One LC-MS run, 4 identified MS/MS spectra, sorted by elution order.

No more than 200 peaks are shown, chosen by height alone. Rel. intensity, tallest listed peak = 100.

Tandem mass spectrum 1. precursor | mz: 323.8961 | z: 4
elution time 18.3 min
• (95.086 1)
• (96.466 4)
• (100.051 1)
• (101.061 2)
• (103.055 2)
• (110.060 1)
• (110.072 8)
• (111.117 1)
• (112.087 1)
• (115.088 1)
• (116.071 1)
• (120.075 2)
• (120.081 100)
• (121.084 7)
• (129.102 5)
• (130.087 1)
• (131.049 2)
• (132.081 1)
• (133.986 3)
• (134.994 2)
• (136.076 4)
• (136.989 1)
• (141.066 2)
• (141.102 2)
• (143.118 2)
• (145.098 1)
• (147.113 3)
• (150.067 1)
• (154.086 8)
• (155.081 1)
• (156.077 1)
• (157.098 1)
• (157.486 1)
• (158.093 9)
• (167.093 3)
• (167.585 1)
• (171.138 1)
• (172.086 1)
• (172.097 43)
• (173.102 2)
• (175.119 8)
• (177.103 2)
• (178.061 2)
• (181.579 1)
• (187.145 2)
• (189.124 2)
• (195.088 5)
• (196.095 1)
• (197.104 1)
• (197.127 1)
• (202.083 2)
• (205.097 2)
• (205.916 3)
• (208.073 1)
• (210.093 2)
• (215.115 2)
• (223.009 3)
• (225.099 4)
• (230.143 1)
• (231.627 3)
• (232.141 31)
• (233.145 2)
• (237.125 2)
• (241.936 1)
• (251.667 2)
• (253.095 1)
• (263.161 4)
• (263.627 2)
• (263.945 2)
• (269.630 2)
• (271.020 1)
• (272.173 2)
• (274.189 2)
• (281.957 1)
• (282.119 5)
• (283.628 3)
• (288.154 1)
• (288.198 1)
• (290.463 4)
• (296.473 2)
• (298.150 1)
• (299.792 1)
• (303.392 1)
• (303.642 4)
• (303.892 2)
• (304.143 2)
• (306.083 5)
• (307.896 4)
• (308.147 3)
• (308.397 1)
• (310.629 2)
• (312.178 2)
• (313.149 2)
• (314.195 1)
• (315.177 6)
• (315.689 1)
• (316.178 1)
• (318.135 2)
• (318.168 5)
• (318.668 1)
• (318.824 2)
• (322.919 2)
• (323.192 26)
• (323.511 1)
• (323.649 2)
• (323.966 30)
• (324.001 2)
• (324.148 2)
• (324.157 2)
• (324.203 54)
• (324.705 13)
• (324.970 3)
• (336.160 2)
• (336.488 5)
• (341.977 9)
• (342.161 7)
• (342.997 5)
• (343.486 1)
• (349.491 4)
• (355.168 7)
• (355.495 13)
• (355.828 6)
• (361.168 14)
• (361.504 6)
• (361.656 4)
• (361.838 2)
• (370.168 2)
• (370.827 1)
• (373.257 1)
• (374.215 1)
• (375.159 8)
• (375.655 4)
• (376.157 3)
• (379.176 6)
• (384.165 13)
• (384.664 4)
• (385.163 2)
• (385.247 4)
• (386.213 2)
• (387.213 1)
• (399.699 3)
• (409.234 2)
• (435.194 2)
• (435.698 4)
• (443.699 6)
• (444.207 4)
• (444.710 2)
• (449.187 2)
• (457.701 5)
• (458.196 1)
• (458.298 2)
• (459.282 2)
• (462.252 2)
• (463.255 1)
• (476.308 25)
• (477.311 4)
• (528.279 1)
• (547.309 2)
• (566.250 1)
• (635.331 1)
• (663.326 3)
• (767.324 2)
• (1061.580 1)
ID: FGHSHSNFM[+15.9949]GR
Confidence in the match: 98%
Chemical formula: C55H77N19O16S
Theoretical neutral mass: 1291.5516 Da
Precursor mass error: +2.8 ppm
Cleavages seen: 7 of 10
Observed mass: 1291.555 Da
Fragment annotation: 120.081 Imm-F | 232.141 y2 | 361.168 y3-H2O | 384.165 b7++ | 158.093 y1-NH3 | 110.072 Imm-H | 375.159 b7-H2O++ | 175.119 y1 | 121.084 Imm-F isotope | 342.161 b3 | 315.177 y3-CH4SO | 379.176 y3 | 195.088 int. GH | 457.701 b8++ | 282.119 int. GHS | 384.664 b7++ isotope | 375.655 b7-NH3++ | 225.099 int. HS | 307.896 prec-CH4SO++++ | 308.147 prec-CH4SO++++ isotope | 283.628 b5++ | 376.157 b7-NH3++ isotope | 167.093 int. GH-CO | 231.627 y4-CH4SO++ | 663.326 y6-CH4SO | 215.115 y2-NH3 | 177.103 a2 | 263.627 y4++ | 205.097 b2 | 385.163 b7++ 2nd isotope | 767.324 b7 | 449.187 b8-NH3++ | 318.135 b6-H2O++ | 202.083 int. SN | 233.145 y2 isotope | 308.397 prec-CH4SO++++ 2nd isotope | 112.087 Imm-R-NH3 | 181.579 y3-NH3++ | 316.178 y3-CH4SO isotope | 197.104 int. HS-CO | 566.250 b5

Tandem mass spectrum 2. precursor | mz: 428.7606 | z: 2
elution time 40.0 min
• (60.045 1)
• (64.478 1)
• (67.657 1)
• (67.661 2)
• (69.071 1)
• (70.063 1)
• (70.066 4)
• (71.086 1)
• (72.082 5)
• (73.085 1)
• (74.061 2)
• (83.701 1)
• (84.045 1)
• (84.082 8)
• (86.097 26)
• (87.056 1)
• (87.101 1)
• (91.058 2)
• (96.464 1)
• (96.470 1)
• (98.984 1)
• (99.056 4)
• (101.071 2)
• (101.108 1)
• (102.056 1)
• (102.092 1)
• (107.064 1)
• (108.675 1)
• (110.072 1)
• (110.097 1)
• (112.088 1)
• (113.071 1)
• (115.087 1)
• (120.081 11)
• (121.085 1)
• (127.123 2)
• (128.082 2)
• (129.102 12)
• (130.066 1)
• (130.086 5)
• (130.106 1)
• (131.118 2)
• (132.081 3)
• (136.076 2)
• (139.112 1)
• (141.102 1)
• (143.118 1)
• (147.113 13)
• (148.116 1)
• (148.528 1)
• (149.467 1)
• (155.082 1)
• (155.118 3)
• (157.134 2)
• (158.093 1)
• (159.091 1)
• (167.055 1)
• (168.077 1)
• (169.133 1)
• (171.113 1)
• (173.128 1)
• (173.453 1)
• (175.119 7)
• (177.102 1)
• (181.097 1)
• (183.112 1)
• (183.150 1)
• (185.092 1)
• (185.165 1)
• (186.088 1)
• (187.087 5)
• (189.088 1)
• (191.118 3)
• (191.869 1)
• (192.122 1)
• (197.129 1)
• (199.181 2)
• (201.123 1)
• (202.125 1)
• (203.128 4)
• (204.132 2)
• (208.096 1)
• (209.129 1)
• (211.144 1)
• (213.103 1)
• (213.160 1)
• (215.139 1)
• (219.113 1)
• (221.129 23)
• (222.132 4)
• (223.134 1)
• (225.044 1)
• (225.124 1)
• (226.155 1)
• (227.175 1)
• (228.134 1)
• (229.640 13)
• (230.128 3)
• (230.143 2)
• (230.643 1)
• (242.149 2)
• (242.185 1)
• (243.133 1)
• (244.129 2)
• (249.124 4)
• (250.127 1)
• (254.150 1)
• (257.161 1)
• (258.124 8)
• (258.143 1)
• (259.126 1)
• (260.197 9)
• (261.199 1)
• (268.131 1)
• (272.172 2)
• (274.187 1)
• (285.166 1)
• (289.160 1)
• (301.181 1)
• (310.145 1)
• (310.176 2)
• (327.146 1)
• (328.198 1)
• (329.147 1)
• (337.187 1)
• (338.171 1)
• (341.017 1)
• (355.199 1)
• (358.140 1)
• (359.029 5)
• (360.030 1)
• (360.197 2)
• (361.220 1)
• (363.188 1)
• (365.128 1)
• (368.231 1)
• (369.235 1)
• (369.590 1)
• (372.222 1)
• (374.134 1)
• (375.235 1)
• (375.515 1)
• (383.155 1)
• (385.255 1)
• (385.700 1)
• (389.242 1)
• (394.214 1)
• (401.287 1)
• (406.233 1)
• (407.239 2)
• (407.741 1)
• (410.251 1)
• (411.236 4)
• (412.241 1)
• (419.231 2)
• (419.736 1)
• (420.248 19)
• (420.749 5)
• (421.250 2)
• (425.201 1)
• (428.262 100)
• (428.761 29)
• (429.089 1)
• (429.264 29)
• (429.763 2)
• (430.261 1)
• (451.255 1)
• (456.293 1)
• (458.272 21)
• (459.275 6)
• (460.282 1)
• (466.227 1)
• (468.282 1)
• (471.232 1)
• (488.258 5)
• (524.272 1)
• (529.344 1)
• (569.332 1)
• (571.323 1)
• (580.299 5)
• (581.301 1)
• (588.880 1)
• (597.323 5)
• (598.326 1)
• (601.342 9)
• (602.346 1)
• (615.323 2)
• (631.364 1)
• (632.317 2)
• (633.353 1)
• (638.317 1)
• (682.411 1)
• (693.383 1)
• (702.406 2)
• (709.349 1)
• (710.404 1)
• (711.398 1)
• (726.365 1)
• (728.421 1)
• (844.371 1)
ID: KPIEEIK
Confidence in the match: 95%
Chemical formula: C39H69N9O12
Theoretical neutral mass: 855.5066 Da
Precursor mass error: +0.1 ppm
Cleavages seen: 5 of 6
Observed mass: 855.507 Da
Fragment annotation: 429.264 prec++ isotope | 428.761 prec++ | 86.097 Imm-L/I | 420.248 prec-NH3++ | 147.113 y1 | 129.102 y1-H2O | 260.197 y2 | 84.082 Imm-K-NH3 | 597.323 b5 | 130.086 y1-NH3 | 420.749 prec-NH3++ isotope | 580.299 b5-NH3 | 70.066 Imm-P | 421.250 prec-NH3++ 2nd isotope | 429.763 prec++ 2nd isotope | 102.056 Imm-E | 87.101 Imm-L/I isotope | 598.326 b5 isotope | 226.155 b2 | 451.255 b4-NH3 | 261.199 y2 isotope | 468.282 b4 | 631.364 y5 | 148.116 y1 isotope | 581.301 b5-NH3 isotope | 84.045 Imm-E-H2O | 101.108 a1 | 710.404 b6 | 242.185 y2-H2O | 728.421 y6 | 711.398 y6-NH3 | 569.332 a5 | 430.261 prec++ 3rd isotope | 130.106 y1-H2O isotope | 693.383 b6-NH3 | 209.129 b2-NH3 | 682.411 a6 | 389.242 y3

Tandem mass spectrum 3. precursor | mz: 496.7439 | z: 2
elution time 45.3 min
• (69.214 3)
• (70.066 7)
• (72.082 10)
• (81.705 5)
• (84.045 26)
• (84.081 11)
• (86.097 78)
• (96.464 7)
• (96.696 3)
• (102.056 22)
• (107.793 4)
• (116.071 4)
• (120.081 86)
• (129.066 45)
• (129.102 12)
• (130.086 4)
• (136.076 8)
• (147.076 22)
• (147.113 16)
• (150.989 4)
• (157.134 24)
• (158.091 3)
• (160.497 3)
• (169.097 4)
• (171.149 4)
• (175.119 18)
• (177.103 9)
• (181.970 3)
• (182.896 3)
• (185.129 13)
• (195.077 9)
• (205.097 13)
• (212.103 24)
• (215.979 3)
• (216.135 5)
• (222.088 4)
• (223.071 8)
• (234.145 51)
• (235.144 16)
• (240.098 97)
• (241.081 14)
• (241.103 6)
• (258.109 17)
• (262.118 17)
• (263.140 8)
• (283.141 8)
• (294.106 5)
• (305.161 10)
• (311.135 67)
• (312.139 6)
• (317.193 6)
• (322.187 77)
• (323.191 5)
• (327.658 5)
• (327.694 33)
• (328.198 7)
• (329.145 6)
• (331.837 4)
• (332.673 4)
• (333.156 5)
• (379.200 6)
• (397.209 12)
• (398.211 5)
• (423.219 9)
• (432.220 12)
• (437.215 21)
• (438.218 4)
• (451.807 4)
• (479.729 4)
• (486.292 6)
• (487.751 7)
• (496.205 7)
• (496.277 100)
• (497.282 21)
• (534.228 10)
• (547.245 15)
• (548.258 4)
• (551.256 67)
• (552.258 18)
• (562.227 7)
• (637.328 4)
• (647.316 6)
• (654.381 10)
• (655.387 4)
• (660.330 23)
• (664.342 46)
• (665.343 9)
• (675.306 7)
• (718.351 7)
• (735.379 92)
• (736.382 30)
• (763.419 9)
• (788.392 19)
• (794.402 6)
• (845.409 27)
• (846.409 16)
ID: FGGALDDAAR
Confidence in the match: 99%
Chemical formula: C42H65N13O15
Theoretical neutral mass: 991.4723 Da
Precursor mass error: +0.9 ppm
Cleavages seen: 8 of 9
Observed mass: 991.473 Da
Fragment annotation: 120.081 Imm-F | 86.097 Imm-L/I | 845.409 y9 | 660.330 y6 | 788.392 y8 | 175.119 y1 | 262.118 b3 | 846.409 y9 isotope | 547.245 y5 | 205.097 b2 | 432.220 y4 | 305.161 a4 | 177.103 a2 | 317.193 y3 | 333.156 b4 | 158.091 y1-NH3
Another precursor seems to contribute: EQALNDFR [z=2] - 258.109 b2 | 322.187 y2 | 329.145 b3 | 437.215 y3 | 551.256 y4 | 664.342 y5 | 735.379 y6

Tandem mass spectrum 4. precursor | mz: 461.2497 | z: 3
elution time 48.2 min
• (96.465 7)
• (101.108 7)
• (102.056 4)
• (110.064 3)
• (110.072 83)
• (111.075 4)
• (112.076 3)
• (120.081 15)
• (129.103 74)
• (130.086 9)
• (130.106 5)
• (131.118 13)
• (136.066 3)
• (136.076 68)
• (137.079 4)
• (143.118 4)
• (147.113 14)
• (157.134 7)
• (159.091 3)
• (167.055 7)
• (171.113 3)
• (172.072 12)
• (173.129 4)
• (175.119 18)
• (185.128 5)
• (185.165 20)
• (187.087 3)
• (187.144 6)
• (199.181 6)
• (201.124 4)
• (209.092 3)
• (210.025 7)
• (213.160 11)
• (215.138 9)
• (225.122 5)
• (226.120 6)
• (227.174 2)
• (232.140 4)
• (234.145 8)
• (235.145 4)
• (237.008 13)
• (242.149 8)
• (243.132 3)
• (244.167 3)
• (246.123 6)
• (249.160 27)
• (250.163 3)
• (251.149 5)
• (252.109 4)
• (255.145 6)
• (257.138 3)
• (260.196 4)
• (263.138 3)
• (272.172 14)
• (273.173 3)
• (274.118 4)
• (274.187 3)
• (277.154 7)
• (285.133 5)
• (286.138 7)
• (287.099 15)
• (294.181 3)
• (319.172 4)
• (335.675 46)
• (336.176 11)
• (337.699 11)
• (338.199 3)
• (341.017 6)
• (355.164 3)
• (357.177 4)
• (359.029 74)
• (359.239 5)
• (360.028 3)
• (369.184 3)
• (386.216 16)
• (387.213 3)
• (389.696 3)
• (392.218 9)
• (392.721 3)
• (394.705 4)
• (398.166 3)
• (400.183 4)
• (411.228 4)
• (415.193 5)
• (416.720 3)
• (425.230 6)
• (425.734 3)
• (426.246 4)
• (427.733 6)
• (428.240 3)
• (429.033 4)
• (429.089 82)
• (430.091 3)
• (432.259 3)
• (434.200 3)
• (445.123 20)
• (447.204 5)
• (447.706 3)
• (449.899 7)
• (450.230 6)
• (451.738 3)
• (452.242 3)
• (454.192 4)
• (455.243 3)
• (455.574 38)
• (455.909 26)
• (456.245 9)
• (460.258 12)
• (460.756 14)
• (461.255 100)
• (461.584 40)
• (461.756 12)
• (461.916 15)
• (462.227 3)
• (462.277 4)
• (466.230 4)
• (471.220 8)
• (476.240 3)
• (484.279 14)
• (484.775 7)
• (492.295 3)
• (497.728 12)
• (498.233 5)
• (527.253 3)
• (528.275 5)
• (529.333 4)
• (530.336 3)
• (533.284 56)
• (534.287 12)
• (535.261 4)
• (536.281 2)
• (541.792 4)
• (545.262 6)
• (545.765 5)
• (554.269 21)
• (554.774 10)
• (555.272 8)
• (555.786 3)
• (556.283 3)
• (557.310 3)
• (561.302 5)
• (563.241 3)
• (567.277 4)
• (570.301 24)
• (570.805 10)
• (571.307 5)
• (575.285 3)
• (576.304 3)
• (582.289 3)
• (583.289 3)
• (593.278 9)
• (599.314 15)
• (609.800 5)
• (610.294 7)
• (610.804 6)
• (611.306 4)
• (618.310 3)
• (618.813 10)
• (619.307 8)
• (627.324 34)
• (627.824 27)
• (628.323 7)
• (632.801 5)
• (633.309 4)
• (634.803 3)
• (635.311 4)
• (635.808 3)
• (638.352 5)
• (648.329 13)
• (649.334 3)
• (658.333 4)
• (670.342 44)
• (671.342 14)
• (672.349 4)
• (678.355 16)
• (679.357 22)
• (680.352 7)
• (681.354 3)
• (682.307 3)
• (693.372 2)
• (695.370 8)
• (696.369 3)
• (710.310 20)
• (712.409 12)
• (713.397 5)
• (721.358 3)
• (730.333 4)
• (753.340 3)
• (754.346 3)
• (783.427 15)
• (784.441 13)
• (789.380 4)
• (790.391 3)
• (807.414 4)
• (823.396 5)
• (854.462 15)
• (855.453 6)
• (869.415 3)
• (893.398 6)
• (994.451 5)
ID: KNGDIALHFNPR
Confidence in the match: 99%
Chemical formula: C61H96N20O17
Theoretical neutral mass: 1380.7262 Da
Precursor mass error: +0.8 ppm
Cleavages seen: 11 of 11
Observed mass: 1380.727 Da
Fragment annotation: 110.072 Imm-H | 533.284 y4 | 335.675 y5++ | 670.342 y5 | 455.574 prec-NH3+++ | 627.324 y11++ | 627.824 y11++ isotope | 455.909 prec-NH3+++ isotope | 570.301 y10++ | 175.119 y1 | 386.216 y3 | 783.427 y6 | 120.081 Imm-F | 287.099 int. NGD | 599.314 b6 | 854.462 y7 | 484.279 y8++ | 671.342 y5 isotope | 272.172 y2 | 534.287 y4 isotope | 336.176 y5++ isotope | 570.805 y10++ isotope | 618.813 y11-NH3++ | 392.218 y6++ | 456.245 prec-NH3+++ 2nd isotope | 695.370 b7-NH3 | 628.323 y11++ 2nd isotope | 101.108 a1 | 286.138 int. GDI | 425.230 b8++ | 427.733 y7++ | 255.145 y2-NH3 | 226.120 b2-NH3 | 415.193 b4 | 528.275 b5 | 561.302 y10-H2O++ | 571.307 y10++ 2nd isotope | 541.792 y9++ | 357.177 int. GDIA | 400.183 int. NGDI | 672.349 y5 2nd isotope | 111.075 Imm-H isotope | 455.243 prec-H2O+++ | 398.166 b4-NH3 | 582.289 b6-NH3 | 696.369 b7-NH3 isotope | 425.734 b8++ isotope | 392.721 y6++ isotope | 369.184 y3-NH3 | 416.720 b8-NH3++ | 273.173 y2 isotope | 555.786 b10++

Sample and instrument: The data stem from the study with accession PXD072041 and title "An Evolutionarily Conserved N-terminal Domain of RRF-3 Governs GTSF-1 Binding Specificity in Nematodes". The study's record names Caenorhabditis briggsae and Pristionchus pacificus. Sample conditions: material: whole animals (gravid adults); genotype: wild type; treatment: IgG control (rabbit IgG); time: adult; extract: immunoprecipitation. The digest was prepared with trypsin. Instrument = Q Exactive Plus; fragmentation = HCD.